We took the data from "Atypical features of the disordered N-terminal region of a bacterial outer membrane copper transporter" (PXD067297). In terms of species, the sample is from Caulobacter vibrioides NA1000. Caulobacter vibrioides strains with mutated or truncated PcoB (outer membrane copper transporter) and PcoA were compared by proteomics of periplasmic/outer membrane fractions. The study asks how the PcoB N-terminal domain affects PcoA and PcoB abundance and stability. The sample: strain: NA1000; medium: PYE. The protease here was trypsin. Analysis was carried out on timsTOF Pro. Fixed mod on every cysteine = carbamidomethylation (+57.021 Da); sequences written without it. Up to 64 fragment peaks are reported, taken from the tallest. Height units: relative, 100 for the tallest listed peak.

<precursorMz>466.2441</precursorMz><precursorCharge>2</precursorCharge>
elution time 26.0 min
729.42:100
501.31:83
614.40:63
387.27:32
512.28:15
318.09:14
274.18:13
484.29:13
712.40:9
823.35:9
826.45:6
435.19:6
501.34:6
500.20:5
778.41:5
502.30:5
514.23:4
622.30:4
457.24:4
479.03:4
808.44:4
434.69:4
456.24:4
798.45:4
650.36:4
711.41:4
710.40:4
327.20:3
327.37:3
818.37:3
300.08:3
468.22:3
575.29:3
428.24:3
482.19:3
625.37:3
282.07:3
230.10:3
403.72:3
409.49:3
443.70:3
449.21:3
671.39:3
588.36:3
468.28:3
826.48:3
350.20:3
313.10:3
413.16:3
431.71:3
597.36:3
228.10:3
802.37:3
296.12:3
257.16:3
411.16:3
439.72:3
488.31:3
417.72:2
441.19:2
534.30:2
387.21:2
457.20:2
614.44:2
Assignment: DSDLNLVR
Estimated confidence: near certain
Mods: none
Elemental formula: C38H66N12O15
Theoretical neutral mass: 930.4771 Da
Share of listed intensity explained: 67%
Taxon: Caulobacter vibrioides
Observed mass: 930.474 Da
Peak annotations:
  257.16 y2-NH3
  274.18 y2
  300.08 b3-H2O
  318.09 b3
  327.20 internal-NLV
  387.27 y3
  413.16 b4-H2O
  456.24 internal-DLNL
  457.24 parent-H2O 2+
  484.29 y4-NH3
  501.31 y4
  597.36 y5-NH3
  614.40 y5
  711.41 y6-H2O
  712.40 y6-NH3
  729.42 y6
  798.45 y7-H2O